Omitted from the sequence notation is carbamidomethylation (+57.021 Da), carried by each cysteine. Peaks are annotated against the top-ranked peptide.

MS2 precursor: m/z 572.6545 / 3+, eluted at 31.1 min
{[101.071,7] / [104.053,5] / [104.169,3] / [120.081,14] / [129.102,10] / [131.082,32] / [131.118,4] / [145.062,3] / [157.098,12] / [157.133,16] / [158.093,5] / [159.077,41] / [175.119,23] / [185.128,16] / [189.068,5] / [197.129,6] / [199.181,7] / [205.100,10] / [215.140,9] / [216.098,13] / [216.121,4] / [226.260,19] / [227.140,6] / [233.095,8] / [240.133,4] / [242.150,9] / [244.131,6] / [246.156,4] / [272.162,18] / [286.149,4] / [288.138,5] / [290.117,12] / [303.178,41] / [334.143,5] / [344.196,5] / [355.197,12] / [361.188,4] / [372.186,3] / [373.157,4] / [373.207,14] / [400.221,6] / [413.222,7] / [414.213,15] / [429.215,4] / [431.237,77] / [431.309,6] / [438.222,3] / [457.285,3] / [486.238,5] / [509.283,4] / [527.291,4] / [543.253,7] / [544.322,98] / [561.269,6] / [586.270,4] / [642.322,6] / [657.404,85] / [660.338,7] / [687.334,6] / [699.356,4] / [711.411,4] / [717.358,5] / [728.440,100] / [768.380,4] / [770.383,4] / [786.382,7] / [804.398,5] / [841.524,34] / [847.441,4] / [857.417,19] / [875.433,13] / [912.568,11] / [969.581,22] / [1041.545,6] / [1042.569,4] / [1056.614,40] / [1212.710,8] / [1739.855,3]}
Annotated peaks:
728.440,y_7
544.322,y_5
657.404,y_6
431.237,y_4
159.077,b_2
303.178,y_3
1056.614,y_11
841.524,y_8
131.082,a_2
175.119,y_1
969.581,y_10
857.417,b_10-H2O
272.162,b_3
185.128,int AL
157.133,int AL-CO
414.213,y_4-NH3
373.207,b_4
875.433,b_10
216.098,int SGA
157.098,int GV
355.197,b_4-H2O
290.117,int TMG
912.568,y_9
129.102,int GV-CO
205.100,int TM-CO
242.150,int LQ
215.140,int LT
1212.710,y_13
233.095,int TM
101.071,immonium Q
786.382,b_9-H2O
660.338,b_7
543.253,b_6-H2O
642.322,b_7-H2O
197.129,int LT-H2O
244.131,int GVS
561.269,b_6
1041.545,b_12-H2O
104.053,immonium M
158.093,y_1-NH3
288.138,int MGV
804.398,b_9
486.238,b_5-H2O
189.068,int MG
286.149,y_3-NH3
527.291,y_5-NH3
246.156,y_2
711.411,y_7-NH3
216.121,y_4^2
145.062,int SG
Assignment: SALTMGVSGALALLQGAR (confidence 99%)
Mods: none; Calculated mass: 1714.9400 Da; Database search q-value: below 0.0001; Measured neutral mass: 1714.942 Da; Order not fixed by the main ion series: S1-A2

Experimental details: Cleaved with trypsin. Instrument used: Orbitrap Exploris 480.